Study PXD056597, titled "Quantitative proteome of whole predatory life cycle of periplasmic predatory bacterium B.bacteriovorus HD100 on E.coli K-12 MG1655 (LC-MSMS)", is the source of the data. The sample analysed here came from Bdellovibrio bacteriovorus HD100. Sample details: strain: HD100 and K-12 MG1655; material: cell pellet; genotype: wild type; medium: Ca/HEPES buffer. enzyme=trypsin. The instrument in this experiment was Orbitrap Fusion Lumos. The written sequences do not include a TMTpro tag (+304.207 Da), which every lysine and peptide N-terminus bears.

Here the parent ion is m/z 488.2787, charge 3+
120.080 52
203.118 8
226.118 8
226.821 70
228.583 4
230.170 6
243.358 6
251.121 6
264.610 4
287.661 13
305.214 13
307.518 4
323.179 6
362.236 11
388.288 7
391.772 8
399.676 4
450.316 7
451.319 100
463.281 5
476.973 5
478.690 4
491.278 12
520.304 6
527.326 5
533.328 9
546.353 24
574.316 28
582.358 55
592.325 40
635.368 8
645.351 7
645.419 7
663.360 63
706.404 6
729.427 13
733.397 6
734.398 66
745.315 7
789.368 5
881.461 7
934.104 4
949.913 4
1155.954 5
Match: GETAAFMK
Reliability: 99%
Bond coverage: 7 of 7 | Protein: Putative helicase/SNF2 family domain protein (Bd1666, Q6MMG5) | Protein positions: 422-429 | Taxon: Bdellovibrio bacteriovorus | Precursor neutral mass: 1461.814 Da | Residues whose order the peaks leave open: none
Annotated peaks:
451.319	y1
582.358	y2
729.427	y3
362.236	b1
491.278	b2
592.325	b3
663.360	b4
734.398	b5
881.461	b6
574.316	b3-18
645.351	b4-18
463.281	a2
635.368	a4
706.404	a5
120.080	Imm-F
305.214	tag ion